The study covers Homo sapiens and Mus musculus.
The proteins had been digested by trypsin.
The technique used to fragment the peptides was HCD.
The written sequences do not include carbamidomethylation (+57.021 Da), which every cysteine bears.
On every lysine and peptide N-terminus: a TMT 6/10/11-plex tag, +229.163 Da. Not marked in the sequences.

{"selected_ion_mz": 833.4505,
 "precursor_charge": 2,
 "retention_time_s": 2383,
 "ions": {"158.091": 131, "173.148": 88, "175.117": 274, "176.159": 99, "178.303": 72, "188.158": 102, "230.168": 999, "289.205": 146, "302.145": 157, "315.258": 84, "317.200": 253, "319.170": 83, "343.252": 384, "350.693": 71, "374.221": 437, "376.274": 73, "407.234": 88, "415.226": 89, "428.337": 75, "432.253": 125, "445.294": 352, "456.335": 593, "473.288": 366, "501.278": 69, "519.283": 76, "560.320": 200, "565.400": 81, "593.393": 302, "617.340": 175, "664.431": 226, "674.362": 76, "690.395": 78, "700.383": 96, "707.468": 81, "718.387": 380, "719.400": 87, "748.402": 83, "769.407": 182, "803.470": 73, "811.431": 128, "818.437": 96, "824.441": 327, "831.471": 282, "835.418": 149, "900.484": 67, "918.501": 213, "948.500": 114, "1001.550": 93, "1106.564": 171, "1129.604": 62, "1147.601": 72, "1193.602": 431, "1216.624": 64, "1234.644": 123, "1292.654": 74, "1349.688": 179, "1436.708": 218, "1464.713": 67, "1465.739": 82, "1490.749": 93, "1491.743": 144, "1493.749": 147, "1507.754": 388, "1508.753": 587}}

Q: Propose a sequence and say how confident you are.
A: SGVSGTLSTQSLGSR
Probability correct: 0.99

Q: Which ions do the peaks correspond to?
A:
ion	m/z
tag ion	230.168
b2	374.221
y12	1193.602
b6	718.387
b3	473.288
a3	445.294
p-H2O++	824.441
b7	831.471
y1	175.117
b1	317.200
b8	918.501
b4	560.320
y14	1349.688
b5	617.340
y11	1106.564
y3-NH3	302.145
y8	835.418
a1	289.205
y1-NH3	158.091
y4	432.253
b11	1234.644
y9	948.500
b6-H2O	700.383
y4-NH3	415.226
y3	319.170
a6	690.395
y5	519.283
b10	1147.601
y5-H2O	501.278
b8-H2O	900.484
b11-H2O	1216.624
b10-H2O	1129.604

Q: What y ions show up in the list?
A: y1, y3, y4, y5, y8, y9, y11, y12 and y14.

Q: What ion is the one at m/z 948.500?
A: At m/z 948.500 the ion is y9, which denotes the last 9 residues (LSTQSLGSR), charge 1+.

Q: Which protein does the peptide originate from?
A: Protein Aster-A (Gramd1a, Q8VEF1, Mus musculus), residues 54 to 68.